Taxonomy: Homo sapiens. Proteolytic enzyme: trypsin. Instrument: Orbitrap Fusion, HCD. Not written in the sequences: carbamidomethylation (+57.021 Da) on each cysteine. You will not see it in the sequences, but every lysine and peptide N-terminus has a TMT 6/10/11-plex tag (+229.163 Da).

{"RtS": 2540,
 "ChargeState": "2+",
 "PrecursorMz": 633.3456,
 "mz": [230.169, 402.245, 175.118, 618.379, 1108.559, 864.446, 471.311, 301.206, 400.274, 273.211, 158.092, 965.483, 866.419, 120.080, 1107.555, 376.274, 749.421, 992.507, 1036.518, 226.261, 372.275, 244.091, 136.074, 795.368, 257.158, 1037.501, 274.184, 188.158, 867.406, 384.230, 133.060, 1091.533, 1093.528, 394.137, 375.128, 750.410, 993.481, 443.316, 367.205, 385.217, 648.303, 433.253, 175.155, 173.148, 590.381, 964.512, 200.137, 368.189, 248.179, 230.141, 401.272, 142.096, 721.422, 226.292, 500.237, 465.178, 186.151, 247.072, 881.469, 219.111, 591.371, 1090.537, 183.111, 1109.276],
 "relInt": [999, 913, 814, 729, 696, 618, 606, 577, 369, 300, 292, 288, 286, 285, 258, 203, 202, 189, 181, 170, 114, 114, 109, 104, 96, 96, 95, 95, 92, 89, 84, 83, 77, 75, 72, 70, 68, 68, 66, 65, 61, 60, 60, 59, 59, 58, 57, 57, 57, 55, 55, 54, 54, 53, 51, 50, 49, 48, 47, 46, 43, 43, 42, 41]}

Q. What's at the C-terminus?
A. Arginine, symbol R.

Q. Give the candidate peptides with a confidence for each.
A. AVAFMDQVR - secure, 99%

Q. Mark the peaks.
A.
imm(F)	120.080
y1-NH3	158.092
y1	175.118
internal-AF	219.111
intact tag	230.169
internal-DQ	244.091
internal-MD	247.072
y2-NH3	257.158
a1	273.211
y2	274.184
b1	301.206
y3-NH3	385.217
b2	400.274
y3	402.245
a3	443.316
internal-AFMD	465.178
b3	471.311
a4	590.381
b4	618.379
a5	721.422
b5	749.421
b6	864.446
y7	866.419
a7	964.512
y8	965.483
b7	992.507

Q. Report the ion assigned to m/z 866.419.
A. What appears at m/z 866.419 is y7, namely the last 7 residues (AFMDQVR), charge 1+.

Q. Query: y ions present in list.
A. y1, y2, y3, y7 and y8.

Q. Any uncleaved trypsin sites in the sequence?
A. No, none.